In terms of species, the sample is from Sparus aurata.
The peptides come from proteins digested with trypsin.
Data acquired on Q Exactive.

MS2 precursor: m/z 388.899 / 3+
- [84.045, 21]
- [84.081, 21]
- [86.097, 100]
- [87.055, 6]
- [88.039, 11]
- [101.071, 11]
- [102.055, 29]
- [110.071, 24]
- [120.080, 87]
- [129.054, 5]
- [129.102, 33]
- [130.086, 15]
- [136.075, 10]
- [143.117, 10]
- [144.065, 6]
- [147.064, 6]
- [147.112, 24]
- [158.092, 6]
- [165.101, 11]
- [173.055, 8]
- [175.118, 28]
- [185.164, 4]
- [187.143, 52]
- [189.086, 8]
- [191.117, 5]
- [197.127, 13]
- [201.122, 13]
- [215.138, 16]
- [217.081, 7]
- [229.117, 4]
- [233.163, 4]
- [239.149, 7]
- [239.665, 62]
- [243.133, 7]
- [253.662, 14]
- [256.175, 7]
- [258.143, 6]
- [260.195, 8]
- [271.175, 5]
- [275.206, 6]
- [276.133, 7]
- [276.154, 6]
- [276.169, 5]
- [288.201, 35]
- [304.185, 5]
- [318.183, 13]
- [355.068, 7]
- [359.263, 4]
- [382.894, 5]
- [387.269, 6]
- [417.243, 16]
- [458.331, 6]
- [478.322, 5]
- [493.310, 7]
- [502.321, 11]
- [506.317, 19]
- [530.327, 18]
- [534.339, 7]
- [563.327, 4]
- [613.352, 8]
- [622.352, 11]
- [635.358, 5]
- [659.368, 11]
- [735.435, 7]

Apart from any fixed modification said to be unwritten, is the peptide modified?
None.

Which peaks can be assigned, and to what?
84.05 immonium E-H2O | 86.10 immonium L/I | 102.06 immonium E | 110.07 immonium H | 120.08 b2-NH3 2+ | 158.09 y1-NH3 | 175.12 y1 | 215.14 int. EL-CO | 239.15 b2-NH3 | 243.13 int. EL | 253.66 b4 2+ | 256.18 b2 | 271.18 y2-NH3 | 288.20 y2 | 318.18 b5 2+ | 382.89 parent-H2O 3+ | 417.24 y3 | 478.32 a4 | 506.32 b4 | 530.33 y4 | 635.36 b5 | 659.37 y5

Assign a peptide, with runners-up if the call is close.
VRLHELEIR - confident, 99%

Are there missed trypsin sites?
missed=1; after R2.